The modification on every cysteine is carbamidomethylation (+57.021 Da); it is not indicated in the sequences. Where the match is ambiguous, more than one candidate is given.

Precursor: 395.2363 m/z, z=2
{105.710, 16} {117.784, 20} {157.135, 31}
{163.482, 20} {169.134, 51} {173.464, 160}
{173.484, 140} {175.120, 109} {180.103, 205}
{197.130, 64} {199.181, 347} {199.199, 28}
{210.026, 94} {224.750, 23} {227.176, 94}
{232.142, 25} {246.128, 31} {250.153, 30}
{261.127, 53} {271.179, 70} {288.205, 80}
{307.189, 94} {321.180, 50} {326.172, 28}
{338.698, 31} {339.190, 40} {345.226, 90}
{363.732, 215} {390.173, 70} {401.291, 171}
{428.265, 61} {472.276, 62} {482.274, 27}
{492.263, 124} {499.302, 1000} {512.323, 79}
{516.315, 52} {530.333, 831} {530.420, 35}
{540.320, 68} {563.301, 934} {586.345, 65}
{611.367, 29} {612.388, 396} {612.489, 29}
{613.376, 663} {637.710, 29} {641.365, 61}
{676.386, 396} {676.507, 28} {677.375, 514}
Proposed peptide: ILAM(+15.99)LGR
Conf.: near certain
Mods: oxidation on M4
Molecular formula: C34H64N10O9S
Intensity explained: 46%
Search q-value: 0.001
Protein match: Uncharacterized protein (eap1, B6K6G0)
Residues: 344-350
Observed mass: 788.458 Da
Explained peaks: 175.120 (y1); 199.181 (a2); 227.176 (b2); 232.142 (y2); 338.698 (y6^2+); 345.226 (y3); 428.265 (y4-CH4SO); 492.263 (y4); 499.302 (y5-CH4SO); 540.320 (b5-H2O); 563.301 (y5); 612.388 (y6-CH4SO); 676.386 (y6)

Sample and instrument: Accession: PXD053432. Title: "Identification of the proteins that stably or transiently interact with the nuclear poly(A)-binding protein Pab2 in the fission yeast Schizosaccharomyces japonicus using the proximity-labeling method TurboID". The sample was sourced from Schizosaccharomyces japonicus. Sample conditions: material: vegetative cells; genotype: Pab2-TurboID fusion; treatment: bait: Pab2-TurboID proximity labeling; extract: streptavidin enrichment of biotinylated proteins. Peptides were produced with trypsin as the protease. Mass spectrometer Orbitrap Fusion, fragmentation HCD.